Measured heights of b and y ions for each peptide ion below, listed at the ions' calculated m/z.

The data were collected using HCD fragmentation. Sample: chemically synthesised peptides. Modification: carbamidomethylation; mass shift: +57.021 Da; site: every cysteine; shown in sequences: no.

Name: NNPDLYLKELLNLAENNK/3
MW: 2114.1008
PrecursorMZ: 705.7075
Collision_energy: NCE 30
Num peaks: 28
147.113 5 y1
229.093 1 b2
261.156 9 y2
344.685 3 y6^2+
375.199 20 y3
401.706 3 y7^2+
458.248 3 y8^2+
479.753 1 b8^2+
504.241 29 y4
514.790 1 y9^2+
544.275 4 b9^2+
575.278 96 y5
579.312 3 y10^2+
600.817 7 b10^2+
643.359 5 y11^2+
657.359 5 b11^2+
688.362 49 y6
714.380 3 b12^2+
770.922 2 b13^2+
802.405 100 y7
895.488 7 y15^2+
915.489 46 y8
958.499 4 b8
1028.573 17 y9
1087.542 8 b9
1157.616 14 y10
1200.626 4 b10
1313.710 2 b11

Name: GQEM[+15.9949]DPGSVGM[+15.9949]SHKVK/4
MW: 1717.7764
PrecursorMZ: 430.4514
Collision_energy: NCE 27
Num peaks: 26
147.113 19 y1
186.087 37 b2
246.181 11 y2
301.169 7 y8^3+
315.130 17 b3
330.180 5 y9^3+
373.205 4 y6^2+
374.276 9 y3
381.538 69 y11^3+
401.716 91 y7^2+
419.880 2 y12^3+
451.250 64 y8^2+
462.165 18 b4
494.766 98 y9^2+
511.335 7 y4
523.277 100 y10^2+
571.803 76 y11^2+
577.192 87 b5
598.367 14 y5
629.316 14 y12^2+
731.266 15 b7
745.403 3 y6
802.424 23 y7
818.299 8 b8
901.492 2 y8
1045.546 1 y10

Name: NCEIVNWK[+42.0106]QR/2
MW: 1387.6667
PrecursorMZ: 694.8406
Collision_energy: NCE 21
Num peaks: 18
175.119 9 y1
275.081 56 b2
303.178 16 y2
404.123 54 b3
473.283 32 y3
493.283 1 y7^2+
517.208 62 b4
616.276 33 b5
637.819 15 y9^2+
659.362 31 y4
730.319 8 b6
773.405 100 y5
872.474 97 y6
916.398 10 b7
985.558 43 y7
1086.504 5 b8
1114.600 49 y8
1214.562 2 b9

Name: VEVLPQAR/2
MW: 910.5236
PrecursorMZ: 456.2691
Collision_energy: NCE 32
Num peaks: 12
175.119 8 y1
229.118 97 b2
236.137 13 y4^2+
246.156 2 y2
292.679 1 y5^2+
328.187 25 b3
374.215 2 y3
471.267 100 y4
584.352 40 y5
666.382 1 b6
683.420 92 y6
812.462 20 y7

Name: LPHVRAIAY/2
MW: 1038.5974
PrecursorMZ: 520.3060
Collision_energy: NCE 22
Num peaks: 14
182.081 8 y1
211.144 4 b2
253.118 4 y2
337.708 1 b6^2+
348.203 2 b3
394.250 8 b7^2+
415.238 100 y7^2+
429.769 15 b8^2+
463.764 31 y8^2+
593.341 2 y5
692.409 5 y6
787.494 3 b7
829.468 10 y7
926.521 2 y8

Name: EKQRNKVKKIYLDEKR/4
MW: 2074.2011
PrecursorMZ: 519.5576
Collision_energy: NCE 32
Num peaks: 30
175.119 35 y1
216.632 53 y3^2+
274.145 12 y4^2+
303.214 41 y2
330.687 18 y5^2+
392.725 12 b6^2+
412.219 12 y6^2+
418.266 12 b10^3+
432.257 35 y3
442.259 18 b7^2+
468.761 6 y7^2+
472.621 18 b11^3+
506.307 18 b8^2+
510.316 29 b12^3+
532.809 18 y8^2+
547.283 100 y4
548.658 12 b13^3+
564.009 6 y13^3+
570.354 18 b9^2+
596.856 29 y9^2+
606.695 53 y14^3+
626.896 18 b10^2+
634.370 12 b15^3+
646.390 18 y10^2+
649.393 12 y15^3+
660.367 53 y5
708.428 12 b11^2+
822.483 29 b13^2+
823.431 35 y6
936.515 12 y7

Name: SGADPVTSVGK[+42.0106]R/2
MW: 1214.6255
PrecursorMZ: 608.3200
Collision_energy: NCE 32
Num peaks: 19
145.061 28 b2
175.119 10 y1
216.098 35 b3
331.125 51 b4
345.224 2 y2
402.246 25 y3
428.178 6 b5
443.261 59 y8^2+
500.775 6 y9^2+
501.314 12 y4
527.246 10 b6
588.346 37 y5
628.294 4 b7
689.394 83 y6
715.326 2 b8
788.462 20 y7
885.515 100 y8
1000.542 11 y9
1071.579 1 y10

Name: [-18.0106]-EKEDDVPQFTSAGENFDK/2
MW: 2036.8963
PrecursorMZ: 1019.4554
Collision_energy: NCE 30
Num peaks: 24
147.113 8 y1
240.134 22 b2
262.140 10 y2
369.177 16 b3
409.208 8 y3
484.204 45 b4
523.251 14 y4
599.231 52 b5
652.294 13 y5
670.810 6 y12^2+
698.299 54 b6
709.315 21 y6
780.352 11 y7
795.352 2 b7
867.384 16 y8
923.411 3 b8
968.432 17 y9
1070.479 3 b9
1115.500 14 y10
1171.527 2 b10
1243.559 4 y11
1340.612 100 y12
1439.680 5 y13
1554.707 2 y14

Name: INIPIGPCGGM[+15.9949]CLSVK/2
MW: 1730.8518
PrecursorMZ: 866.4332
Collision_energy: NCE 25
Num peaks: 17
147.113 2 y1
228.134 26 b2
333.213 2 y3
341.218 8 b3
438.271 3 b4
551.355 4 b5
591.259 6 y11^2+
608.377 4 b6
696.328 100 y13^2+
752.870 17 y14^2+
753.363 14 y6
810.385 1 y7
867.406 1 y8
1124.490 9 y10
1181.511 15 y11
1294.595 2 y12
1391.648 22 y13

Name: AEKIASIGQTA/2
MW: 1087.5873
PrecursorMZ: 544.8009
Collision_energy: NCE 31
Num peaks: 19
191.103 100 y2
201.087 20 b2
319.161 4 y3
329.182 16 b3
376.183 5 y4
385.724 4 b8^2+
442.266 38 b4
449.753 4 b9^2+
489.267 5 y5
500.277 12 b10^2+
513.303 40 b5
576.299 7 y6
600.335 27 b6
647.336 2 y7
713.419 33 b7
760.420 1 y8
770.441 14 b8
888.515 13 y9
898.499 27 b9

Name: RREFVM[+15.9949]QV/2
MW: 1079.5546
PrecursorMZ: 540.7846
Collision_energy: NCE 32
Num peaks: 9
118.086 57 y1
246.145 43 y2
295.164 29 b4^2+
313.210 71 b2
344.698 43 b5^2+
393.180 43 y3
418.216 86 b6^2+
482.245 100 b7^2+
688.389 29 b5

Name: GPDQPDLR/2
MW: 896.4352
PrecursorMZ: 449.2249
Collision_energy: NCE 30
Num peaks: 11
155.081 24 b2
175.119 12 y1
250.645 2 y4^2+
270.108 31 b3
288.203 100 y2
398.167 14 b4
403.230 6 y3
420.714 10 y7^2+
500.283 94 y4
628.341 33 y5
743.368 53 y6